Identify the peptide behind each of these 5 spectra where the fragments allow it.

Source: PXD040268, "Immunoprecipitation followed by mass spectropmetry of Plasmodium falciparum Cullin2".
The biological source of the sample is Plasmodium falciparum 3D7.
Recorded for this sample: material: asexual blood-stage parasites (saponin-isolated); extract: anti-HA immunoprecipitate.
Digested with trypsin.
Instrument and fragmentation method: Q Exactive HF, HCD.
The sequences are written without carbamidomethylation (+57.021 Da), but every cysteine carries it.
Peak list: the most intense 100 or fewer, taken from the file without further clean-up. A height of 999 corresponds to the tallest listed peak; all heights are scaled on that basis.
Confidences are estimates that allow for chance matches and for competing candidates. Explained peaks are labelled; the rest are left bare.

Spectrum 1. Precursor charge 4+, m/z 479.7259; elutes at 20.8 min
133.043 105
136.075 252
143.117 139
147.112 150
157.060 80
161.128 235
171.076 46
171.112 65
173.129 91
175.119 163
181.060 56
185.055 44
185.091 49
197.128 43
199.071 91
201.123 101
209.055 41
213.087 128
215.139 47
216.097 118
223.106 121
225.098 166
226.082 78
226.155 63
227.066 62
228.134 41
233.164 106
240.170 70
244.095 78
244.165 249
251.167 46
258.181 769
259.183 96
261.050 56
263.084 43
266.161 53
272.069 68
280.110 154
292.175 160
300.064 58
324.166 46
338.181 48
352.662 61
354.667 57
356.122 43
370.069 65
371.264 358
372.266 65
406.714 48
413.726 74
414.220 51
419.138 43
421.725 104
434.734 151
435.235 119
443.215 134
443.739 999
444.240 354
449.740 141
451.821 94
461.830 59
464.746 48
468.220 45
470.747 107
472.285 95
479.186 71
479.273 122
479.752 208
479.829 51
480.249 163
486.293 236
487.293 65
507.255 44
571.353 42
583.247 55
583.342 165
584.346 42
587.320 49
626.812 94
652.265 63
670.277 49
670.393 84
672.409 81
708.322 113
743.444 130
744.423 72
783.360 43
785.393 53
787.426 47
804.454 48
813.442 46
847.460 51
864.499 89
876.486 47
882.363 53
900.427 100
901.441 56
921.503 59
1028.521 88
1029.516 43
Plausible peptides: not identified

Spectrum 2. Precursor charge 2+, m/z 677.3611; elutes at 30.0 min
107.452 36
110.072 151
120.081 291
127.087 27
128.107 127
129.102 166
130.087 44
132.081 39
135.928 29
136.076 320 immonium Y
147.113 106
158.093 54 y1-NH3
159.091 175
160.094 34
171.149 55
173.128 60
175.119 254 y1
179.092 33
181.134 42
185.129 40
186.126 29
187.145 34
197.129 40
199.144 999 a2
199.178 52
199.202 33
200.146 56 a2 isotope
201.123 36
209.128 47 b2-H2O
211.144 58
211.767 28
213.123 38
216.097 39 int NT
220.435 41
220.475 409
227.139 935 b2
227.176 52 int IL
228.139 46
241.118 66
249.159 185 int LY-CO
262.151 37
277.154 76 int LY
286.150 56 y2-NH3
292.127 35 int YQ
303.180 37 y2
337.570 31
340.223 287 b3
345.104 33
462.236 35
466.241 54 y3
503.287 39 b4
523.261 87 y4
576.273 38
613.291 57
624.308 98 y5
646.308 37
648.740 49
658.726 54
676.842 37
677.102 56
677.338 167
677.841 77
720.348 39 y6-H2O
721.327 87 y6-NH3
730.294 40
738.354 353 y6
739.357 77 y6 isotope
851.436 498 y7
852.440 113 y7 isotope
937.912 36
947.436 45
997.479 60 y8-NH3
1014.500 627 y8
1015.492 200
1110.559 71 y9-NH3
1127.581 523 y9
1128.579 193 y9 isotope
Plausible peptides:
* (ac)-AILYLNTGYQR 75%

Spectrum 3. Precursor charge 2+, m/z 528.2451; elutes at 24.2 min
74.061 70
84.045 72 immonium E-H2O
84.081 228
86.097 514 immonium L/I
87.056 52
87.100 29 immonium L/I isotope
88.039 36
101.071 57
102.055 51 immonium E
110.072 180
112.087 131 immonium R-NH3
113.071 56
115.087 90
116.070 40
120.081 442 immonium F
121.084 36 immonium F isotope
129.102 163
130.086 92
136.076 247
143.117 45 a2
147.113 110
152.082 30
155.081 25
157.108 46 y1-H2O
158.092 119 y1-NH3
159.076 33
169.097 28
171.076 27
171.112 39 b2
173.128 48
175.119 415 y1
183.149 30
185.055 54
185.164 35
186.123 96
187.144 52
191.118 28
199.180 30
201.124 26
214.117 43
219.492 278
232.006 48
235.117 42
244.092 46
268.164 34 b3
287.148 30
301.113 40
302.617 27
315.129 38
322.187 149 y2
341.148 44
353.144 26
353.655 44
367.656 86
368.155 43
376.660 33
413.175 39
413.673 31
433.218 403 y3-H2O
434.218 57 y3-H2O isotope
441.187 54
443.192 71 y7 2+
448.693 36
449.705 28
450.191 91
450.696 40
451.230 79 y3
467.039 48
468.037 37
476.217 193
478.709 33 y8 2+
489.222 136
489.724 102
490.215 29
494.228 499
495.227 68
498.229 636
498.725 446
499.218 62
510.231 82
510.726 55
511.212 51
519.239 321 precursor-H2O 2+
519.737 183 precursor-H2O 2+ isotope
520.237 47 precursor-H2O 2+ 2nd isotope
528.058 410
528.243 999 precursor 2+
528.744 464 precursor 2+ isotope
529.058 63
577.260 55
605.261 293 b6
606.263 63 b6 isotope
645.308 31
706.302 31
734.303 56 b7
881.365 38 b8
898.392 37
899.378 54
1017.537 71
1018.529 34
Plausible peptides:
* VAPLGEEFR plus a calcium ion in place of two protons (+37.947 Da), site not determined 90%
Protein's organism: Bos taurus

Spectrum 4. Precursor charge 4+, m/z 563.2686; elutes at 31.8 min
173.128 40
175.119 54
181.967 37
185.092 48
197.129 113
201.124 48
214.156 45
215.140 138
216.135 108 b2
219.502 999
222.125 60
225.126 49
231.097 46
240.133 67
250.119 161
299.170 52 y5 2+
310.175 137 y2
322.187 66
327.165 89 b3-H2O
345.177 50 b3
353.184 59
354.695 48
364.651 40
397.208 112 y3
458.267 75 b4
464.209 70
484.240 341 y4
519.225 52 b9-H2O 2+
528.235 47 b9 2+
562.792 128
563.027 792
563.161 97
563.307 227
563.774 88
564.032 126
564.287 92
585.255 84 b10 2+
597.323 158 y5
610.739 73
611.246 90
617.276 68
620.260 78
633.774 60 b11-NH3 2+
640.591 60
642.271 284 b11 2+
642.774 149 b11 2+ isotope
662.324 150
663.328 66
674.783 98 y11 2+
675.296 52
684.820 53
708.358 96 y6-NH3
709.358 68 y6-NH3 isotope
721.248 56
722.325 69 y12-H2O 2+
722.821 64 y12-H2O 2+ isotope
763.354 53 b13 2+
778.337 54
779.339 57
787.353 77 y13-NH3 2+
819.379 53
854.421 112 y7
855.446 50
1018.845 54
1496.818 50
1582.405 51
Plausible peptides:
* SKELTTEIDNNIEQISSYK and a potassium ion in place of a proton (+37.956 Da), position not fixed by the fragments 90%
Protein's organism: Homo sapiens

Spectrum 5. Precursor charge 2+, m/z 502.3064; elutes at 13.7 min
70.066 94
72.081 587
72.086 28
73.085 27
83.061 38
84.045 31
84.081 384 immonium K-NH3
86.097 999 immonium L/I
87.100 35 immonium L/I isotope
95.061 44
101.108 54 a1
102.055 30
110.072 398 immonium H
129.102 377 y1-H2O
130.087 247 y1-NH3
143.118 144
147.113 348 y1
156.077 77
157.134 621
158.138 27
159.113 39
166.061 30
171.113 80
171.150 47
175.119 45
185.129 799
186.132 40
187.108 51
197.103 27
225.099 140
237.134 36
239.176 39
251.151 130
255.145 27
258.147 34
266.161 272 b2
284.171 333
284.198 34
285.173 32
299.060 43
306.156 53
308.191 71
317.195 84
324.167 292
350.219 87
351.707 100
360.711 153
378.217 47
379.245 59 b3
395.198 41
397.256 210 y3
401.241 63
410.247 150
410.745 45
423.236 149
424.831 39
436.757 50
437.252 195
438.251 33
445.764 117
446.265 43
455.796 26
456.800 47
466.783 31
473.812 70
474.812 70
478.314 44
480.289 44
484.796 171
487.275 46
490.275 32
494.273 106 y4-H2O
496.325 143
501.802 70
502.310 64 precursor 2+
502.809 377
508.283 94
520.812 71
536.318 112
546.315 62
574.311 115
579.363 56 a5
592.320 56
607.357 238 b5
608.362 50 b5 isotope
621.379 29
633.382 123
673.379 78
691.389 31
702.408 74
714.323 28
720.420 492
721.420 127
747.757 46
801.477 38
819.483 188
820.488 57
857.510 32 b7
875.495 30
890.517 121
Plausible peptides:
* KHIIN(deam)HIK 70%